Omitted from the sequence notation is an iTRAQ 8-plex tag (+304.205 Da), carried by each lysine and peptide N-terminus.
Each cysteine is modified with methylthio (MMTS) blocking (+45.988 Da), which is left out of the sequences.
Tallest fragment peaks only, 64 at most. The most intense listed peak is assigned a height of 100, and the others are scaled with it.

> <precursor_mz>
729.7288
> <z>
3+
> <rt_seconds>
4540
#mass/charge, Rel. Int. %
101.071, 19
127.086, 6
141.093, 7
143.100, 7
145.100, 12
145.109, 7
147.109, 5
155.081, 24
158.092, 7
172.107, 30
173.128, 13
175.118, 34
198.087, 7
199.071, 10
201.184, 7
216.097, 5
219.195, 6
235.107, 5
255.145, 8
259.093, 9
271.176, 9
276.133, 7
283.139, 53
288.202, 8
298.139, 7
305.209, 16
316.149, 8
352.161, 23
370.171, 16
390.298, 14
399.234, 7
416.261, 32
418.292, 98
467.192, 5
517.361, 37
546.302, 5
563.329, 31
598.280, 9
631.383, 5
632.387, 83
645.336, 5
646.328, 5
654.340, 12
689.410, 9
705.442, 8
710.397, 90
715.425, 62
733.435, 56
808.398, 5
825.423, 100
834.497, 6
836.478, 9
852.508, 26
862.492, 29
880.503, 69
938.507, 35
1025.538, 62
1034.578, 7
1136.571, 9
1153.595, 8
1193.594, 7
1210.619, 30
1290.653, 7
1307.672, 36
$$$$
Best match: IVDTFPGQSIDFFGALR [likely, 75%] / LVDTFPGQSIDFFGALR [long shot, 25%]
These differ only by I and L, which have the same mass.
Neutral mass: 2186.165 Da
Peak identities (best match): 175.12 y1, 288.20 y2, 416.26 y4, 563.33 y5, 710.40 y6, 825.42 y7, 938.51 y8, 1025.54 y9, 1153.60 y10, 1210.62 y11, 1307.67 y12, 654.34 y12++, 418.29 b1, 517.36 b2, 632.39 b3, 733.44 b4, 880.50 b5, 1034.58 b7, 158.09 y1-NH3, 271.18 y2-NH3, 399.23 y4-NH3, 546.30 y5-NH3, 808.40 y7-NH3, 1136.57 y10-NH3, 1193.59 y11-NH3, 1290.65 y12-NH3, 645.34 y12-H2O++, 715.43 b4-H2O, 862.49 b5-H2O, 390.30 a1, 705.44 a4, 852.51 a5, 127.09 internal PG-CO, 155.08 internal PG, 198.09 internal QS-H2O, 216.10 internal QS, 276.13 internal FGA, 283.14 internal PGQ, 298.14 internal VDT-H2O, 316.15 internal VDT, 370.17 internal PGQS, 467.19 internal DFFG, 598.28 internal PGQSID, 101.07 Q immonium, 305.21 cleaved tag

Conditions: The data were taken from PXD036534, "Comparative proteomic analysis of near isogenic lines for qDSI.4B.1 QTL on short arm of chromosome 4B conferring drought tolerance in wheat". Source species: Triticum aestivum. Sample conditions: strain: near-isogenic line pair qDSI.4B.1-8; material: flag leaf; time: 7 days after anthesis; fraction: 8. Enzymatic digestion was performed using trypsin. These spectra were measured on Q Exactive HF.